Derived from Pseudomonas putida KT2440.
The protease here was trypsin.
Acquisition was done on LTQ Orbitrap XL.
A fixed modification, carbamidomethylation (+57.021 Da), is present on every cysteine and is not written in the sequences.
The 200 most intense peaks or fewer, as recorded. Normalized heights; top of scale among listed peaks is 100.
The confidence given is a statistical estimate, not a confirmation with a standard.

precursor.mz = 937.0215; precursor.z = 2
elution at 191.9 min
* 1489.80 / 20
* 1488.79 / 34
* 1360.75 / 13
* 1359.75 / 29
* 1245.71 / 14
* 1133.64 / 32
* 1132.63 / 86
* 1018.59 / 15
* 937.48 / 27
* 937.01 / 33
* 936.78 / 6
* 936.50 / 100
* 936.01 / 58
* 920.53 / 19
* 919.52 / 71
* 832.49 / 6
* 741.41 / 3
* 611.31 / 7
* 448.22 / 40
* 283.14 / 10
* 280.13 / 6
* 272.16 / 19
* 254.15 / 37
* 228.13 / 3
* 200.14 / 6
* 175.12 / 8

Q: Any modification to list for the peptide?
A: No, none to report.

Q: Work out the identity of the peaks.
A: y1 +R (175.12), y7 (832.49), y8 +S (919.52), y9 +V (1018.59), y10 +N (1132.63), y11 +I (1245.71), y12 +N (1359.75), y13 +E (1488.79), b3 +ASL (272.16), b7 (741.41), b3-H2O (254.15), b6-NH3 (611.31), parent^2 (937.01), int. NI-CO (200.14), int. NI (228.13), y8 iso1 (920.53), y10 iso1 (1133.64), y12 iso1 (1360.75), y13 iso1 (1489.80)

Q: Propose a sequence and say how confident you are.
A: ASLIENINVSTTQTLLR
How sure: firm, 99%
Alternatives: -

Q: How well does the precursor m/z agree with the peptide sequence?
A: The error is -1.7 ppm, given a calculated m/z of 937.0231.

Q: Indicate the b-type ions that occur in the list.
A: b3 and b7.

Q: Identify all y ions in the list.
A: y1, y7, y8, y9, y10, y11, y12 and y13.

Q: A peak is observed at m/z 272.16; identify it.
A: m/z 272.16 is assigned as b3, that is, the first 3 residues (ASL), charge 1+.